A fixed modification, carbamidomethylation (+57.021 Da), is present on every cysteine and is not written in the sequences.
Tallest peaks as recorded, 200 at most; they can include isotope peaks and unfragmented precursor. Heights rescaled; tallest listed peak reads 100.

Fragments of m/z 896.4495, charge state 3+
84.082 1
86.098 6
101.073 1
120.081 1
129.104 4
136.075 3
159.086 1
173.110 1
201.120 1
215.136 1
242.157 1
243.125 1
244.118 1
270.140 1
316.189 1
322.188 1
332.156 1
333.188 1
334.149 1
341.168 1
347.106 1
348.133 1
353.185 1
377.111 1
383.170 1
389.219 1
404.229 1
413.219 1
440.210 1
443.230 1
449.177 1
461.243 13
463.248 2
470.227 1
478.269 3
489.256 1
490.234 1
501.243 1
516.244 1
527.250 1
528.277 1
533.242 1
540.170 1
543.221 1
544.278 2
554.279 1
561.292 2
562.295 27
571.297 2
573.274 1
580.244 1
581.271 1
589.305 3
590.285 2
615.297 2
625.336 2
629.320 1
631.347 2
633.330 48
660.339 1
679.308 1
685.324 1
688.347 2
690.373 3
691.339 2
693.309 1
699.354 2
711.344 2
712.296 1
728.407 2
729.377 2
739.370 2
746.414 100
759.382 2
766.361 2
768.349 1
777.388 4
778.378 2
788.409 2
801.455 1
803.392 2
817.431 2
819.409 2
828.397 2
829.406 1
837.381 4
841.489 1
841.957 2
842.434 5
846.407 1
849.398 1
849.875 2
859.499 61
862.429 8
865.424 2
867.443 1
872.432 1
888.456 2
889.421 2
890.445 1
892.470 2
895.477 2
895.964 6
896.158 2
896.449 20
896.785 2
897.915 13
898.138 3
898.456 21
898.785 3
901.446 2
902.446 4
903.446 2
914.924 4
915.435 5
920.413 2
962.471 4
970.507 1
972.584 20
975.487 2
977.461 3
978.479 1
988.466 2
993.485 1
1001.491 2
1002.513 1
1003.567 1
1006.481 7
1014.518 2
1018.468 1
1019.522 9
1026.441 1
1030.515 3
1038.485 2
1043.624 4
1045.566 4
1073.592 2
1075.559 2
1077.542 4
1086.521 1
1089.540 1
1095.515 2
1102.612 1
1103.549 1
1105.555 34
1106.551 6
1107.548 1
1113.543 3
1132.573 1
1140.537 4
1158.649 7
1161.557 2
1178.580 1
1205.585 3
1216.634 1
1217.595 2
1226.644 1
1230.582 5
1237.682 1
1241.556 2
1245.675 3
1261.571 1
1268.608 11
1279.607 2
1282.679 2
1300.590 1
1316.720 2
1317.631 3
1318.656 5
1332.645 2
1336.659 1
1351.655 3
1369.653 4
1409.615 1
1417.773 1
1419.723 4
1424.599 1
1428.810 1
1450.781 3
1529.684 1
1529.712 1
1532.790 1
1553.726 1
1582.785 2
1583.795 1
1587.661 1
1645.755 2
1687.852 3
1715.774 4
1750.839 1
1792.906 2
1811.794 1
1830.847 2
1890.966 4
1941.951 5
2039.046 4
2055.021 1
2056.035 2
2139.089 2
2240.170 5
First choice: KPYSLTGDSGVYTCDALIIATGASAR
P(correct): 99%
Molecular formula: C116H187N31O40S | Monoisotopic mass: 2686.3272 Da | Precursor mass error: -0.2 ppm | Matched intensity: 58% | Cleavages seen: 17 of 25 | Order taken from the database: K1-Y3, S4-T6, G7-D8, S9-G10, S24-R26
Peak assignments: 333.188 [y3]; 404.229 [y4]; 461.243 [y5]; 562.295 [y6]; 633.330 [y7]; 746.414 [y8]; 859.499 [y9]; 972.584 [y10]; 1043.624 [y11]; 1158.649 [y12]; 1318.656 [y13]; 1419.723 [y14]; 1582.785 [y15]; 389.219 [b3]; 690.373 [b6]; 862.429 [b8]; 1006.481 [b10]; 1105.555 [b11]; 1268.608 [b12]; 1369.653 [b13]; 685.324 [b13²⁺]; 1529.684 [b14]; 1715.774 [b16]; 914.924 [b17²⁺]; 1941.951 [b18]; 2055.021 [b19]; 443.230 [y5-H2O]; 544.278 [y6-H2O]; 728.407 [y8-H2O]; 729.377 [y8-NH3]; 841.489 [y9-H2O]; 988.466 [b10-H2O]; 1351.655 [b13-H2O]; 849.875 [b16-NH3²⁺]; 1811.794 [b17-NH3]; 962.471 [b18-H2O²⁺]; 890.445 [parent-H2O³⁺]; 896.449 [parent³⁺]; 377.111 [TCD internal]; 84.082 [K-NH3 immonium]; 86.098 [L/I immonium]; 136.075 [Y immonium]; 896.785 [parent³⁺ isotope]; 1106.551 [b11 isotope]; 1107.548 [b11 2nd isotope]; 1583.795 [y15 isotope]; 2056.035 [b19 isotope]

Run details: Sample organism: Pseudomonas fluorescens. Conditions of this sample: material: cells; medium: BHI broth; time: 24 h growth; extract: whole-cell lysate, tryptic digest. Digestion of the proteins employed trypsin. Data were collected on TripleTOF 6600.